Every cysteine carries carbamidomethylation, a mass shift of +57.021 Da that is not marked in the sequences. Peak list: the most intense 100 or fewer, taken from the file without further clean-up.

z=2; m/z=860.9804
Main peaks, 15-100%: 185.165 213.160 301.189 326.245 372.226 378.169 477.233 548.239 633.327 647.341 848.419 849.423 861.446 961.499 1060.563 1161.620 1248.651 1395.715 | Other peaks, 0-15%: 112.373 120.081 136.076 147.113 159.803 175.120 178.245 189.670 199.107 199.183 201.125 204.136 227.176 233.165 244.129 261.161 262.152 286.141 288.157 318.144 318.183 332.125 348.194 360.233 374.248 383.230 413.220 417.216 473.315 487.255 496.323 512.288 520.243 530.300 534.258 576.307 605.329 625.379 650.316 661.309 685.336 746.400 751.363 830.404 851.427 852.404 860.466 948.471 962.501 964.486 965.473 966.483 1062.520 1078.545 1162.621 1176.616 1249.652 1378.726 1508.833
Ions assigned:
147.113,y1
204.136,y2
301.189,y3
372.226,y4
487.255,y5
650.316,y6
751.363,y7
848.419,y8
961.499,y9
1060.563,y10
1161.620,y11
1248.651,y12
1395.715,y13
213.160,b2
326.245,b3
473.315,b4
830.404,y8-H2O
746.400,y14-NH3++
185.165,a2
199.107,internal PT
199.183,internal IL-CO
201.125,internal TV
227.176,internal IL
233.165,internal LF-CO
261.161,internal LF
288.157,internal STV
348.194,internal LFS
374.248,internal ILF
548.239,internal PTYDA
120.081,imm. F
136.076,imm. Y
849.423,y8 iso1
962.501,y9 iso1
1162.621,y11 iso1
1249.652,y12 iso1
Match: VILFSTVLPTYDAPGK
Estimated confidence: 99%
Competing matches: none in contention
Modified residues: none | Precursor error: +0.9 ppm | Explained intensity: 65% | Cleavages seen: 14 of 15 | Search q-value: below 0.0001 | Source protein: Protein transport protein Sec24C (sec-24.1, Q19371) | Residues: 669-684 | Taxon: Caenorhabditis elegans | Order not fixed by the main ion series: V1-I2

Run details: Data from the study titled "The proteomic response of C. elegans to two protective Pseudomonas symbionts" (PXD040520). Derived from Caenorhabditis elegans. Recorded for this sample: material: whole body; genotype: wild type; treatment: Escherichia coli OP50 (control); time: 12 h post L4 (young adult); medium: peptone-free medium plates. The digestion used trypsin. Setup: Orbitrap Fusion Lumos, HCD.